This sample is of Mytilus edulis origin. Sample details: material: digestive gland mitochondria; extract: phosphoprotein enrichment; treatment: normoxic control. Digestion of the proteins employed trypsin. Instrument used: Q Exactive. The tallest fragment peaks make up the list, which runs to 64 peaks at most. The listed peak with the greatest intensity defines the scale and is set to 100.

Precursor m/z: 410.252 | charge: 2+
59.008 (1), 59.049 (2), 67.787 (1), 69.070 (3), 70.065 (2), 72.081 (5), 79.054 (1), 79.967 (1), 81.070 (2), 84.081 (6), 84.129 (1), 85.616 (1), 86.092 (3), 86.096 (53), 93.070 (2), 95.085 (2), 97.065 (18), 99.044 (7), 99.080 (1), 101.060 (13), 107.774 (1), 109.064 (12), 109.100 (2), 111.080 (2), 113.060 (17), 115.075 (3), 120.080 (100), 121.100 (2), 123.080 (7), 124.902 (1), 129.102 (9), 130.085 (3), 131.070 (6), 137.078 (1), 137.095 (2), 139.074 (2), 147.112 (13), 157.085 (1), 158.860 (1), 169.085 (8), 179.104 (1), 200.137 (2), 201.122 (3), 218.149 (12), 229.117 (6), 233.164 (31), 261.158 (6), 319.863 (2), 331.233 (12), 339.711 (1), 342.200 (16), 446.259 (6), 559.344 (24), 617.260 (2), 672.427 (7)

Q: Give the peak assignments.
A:
m/z 147.112: y1 +K
m/z 218.149: y2 +A
m/z 331.233: y3 +L
m/z 446.259: y4 +D
m/z 559.344: y5 +L
m/z 672.427: y6 +L
m/z 261.158: b2 +FL
m/z 129.102: y1-18
m/z 130.085: y1-17
m/z 200.137: y2-18
m/z 201.122: y2-17
m/z 233.164: a2
m/z 229.117: internal-LD
m/z 342.200: internal-LLD
m/z 84.081: immonium K-17
m/z 86.096: immonium L/I
m/z 120.080: immonium F

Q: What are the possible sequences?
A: FLLDLAK
Confidence: fairly confident
Next best: FILDIAK [doubtful]; FLLDIAK [doubtful]
The sequence fits with Ile and with Leu.

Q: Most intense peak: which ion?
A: m/z 120.080: immonium F, the immonium ion of phenylalanine.

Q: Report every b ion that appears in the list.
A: b2.

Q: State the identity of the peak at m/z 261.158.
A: At m/z 261.158 the ion is b2, which denotes the first 2 residues (FL), charge 1+.

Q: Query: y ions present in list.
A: y1, y2, y3, y4, y5 and y6.